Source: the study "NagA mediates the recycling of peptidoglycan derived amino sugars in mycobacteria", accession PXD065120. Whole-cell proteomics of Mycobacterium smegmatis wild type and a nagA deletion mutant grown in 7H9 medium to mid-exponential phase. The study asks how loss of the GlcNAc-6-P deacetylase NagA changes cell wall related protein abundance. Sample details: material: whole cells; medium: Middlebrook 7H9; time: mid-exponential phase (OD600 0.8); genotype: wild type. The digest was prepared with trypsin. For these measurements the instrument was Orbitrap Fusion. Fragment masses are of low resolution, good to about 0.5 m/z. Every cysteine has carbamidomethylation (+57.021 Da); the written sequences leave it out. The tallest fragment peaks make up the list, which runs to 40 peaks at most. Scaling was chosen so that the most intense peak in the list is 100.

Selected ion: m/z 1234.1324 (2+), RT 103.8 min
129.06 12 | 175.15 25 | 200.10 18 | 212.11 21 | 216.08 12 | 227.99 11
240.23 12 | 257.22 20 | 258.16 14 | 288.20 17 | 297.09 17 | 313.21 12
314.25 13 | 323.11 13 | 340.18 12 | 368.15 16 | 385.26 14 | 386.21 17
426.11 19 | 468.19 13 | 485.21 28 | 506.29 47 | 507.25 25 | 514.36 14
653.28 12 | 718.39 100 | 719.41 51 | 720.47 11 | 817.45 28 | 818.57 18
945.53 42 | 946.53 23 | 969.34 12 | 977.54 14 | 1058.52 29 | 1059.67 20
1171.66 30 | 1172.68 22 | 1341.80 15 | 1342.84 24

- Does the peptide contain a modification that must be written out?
  No, none to report.

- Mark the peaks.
  175.15 is y1 +R; 288.20 is y2 +L; 506.29 is y4 +AF; 718.39 is y6 +PD; 817.45 is y7 +V; 945.53 is y8 +Q; 1058.52 is y9 +I; 1171.66 is y10 +L; 1341.80 is y12 +GI; 977.54 is y19(2+); 129.06 is b2 +GA; 257.22 is b3 +Q; 314.25 is b4 +G; 385.26 is b5 +A; 514.36 is b6 +E; 240.23 is b3-NH3; 297.09 is b4-NH3; 368.15 is b5-NH3; 719.41 is y6 M+1; 818.57 is y7 M+1; 946.53 is y8 M+1; 1059.67 is y9 M+1; 1172.68 is y10 M+1

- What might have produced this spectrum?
  GAQGAEPNTGDGAGILIQVPDAFLR
Estimated confidence: confident
Alternatives: nothing close

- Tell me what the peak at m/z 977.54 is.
  m/z 977.54 is labelled y19(2+), which refers to the last 19 residues (PNTGDGAGILIQVPDAFLR), charge 2+.

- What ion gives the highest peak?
  Ion: y6. m/z: 718.39. Corresponds to the last 6 residues (PDAFLR), charge 1+.

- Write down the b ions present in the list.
  b2, b3, b4, b5 and b6.